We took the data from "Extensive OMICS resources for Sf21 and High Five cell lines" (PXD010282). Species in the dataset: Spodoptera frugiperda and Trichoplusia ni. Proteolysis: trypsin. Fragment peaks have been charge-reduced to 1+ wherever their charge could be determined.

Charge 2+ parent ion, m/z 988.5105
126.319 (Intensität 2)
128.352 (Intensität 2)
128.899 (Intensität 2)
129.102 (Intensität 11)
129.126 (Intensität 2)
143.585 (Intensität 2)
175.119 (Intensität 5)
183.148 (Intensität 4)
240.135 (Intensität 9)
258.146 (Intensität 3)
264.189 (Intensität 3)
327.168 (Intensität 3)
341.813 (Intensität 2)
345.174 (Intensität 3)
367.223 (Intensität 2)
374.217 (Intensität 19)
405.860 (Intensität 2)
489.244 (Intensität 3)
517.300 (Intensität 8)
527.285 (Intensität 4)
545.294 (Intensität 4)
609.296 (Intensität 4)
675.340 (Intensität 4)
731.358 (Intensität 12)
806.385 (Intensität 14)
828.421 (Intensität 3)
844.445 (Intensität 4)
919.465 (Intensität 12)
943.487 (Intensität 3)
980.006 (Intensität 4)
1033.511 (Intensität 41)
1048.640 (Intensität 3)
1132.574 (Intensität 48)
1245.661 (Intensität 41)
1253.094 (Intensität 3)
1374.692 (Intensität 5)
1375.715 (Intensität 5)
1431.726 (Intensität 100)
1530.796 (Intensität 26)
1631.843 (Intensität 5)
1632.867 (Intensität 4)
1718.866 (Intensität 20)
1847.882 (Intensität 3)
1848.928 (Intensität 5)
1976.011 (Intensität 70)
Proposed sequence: KESTVGEIVNLMSVDAQR 0.99
Calculated mass: 1975.0044 Da
Precursor error: +1.0 ppm
Share of listed intensity explained: 88%
Observed mass: 1975.006 Da
Residues whose order the peaks leave open: K1-E2, S13-V14, A16-Q17
Identified fragments: y13+ (1431.726), parent+ (1976.011), y10+ (1132.574), y11+ (1245.661), y9+ (1033.511), y14+ (1530.796), y16+ (1718.866), y3+ (374.217), y7+ (806.385), b7+ (731.358), y8+ (919.465), b2-H2O+ (240.135), a5+ (517.300), y12+ (1374.692), y15+ (1631.843), y1+ (175.119), y6+ (675.340), b5-H2O+ (527.285), b8+ (844.445), parent-NH3++ (980.006), b5+ (545.294), b2+ (258.146), b3+ (345.174), y4+ (489.244), b3-H2O+ (327.168), b16-H2O++ (828.421)